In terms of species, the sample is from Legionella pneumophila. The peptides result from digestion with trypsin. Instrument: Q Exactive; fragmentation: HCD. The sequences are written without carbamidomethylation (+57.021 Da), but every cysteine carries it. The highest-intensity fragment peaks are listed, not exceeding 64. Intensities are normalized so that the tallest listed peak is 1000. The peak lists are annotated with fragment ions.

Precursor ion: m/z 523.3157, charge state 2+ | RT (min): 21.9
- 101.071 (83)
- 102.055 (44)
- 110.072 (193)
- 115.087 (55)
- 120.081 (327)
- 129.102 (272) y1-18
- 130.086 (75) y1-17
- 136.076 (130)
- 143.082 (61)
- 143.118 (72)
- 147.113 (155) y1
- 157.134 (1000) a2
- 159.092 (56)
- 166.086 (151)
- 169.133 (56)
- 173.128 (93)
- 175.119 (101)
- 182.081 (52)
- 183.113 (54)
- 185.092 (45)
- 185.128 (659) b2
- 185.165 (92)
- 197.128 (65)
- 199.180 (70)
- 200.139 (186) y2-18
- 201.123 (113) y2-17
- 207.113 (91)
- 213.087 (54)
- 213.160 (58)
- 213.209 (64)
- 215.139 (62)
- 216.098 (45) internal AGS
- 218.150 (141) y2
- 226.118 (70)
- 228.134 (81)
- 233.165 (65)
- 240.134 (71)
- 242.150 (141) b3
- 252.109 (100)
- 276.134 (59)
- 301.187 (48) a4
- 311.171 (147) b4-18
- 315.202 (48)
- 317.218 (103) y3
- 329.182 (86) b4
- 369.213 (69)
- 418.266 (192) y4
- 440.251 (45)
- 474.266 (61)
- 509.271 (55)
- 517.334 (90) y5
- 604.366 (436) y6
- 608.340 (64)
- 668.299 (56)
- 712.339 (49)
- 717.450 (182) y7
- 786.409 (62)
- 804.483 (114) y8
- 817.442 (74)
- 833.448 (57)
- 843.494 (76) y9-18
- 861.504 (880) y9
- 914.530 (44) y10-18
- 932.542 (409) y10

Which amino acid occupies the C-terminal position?
Lysine, written K.

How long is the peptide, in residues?
Residue count: 11.

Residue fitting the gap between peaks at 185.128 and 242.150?
Between the peaks lies a gap of 57.022, matching glycine (G), for which the residue mass is 57.021.

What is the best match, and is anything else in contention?
LAGSISVTVAK
P(correct): 0.99

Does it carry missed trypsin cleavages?
The peptide contains none.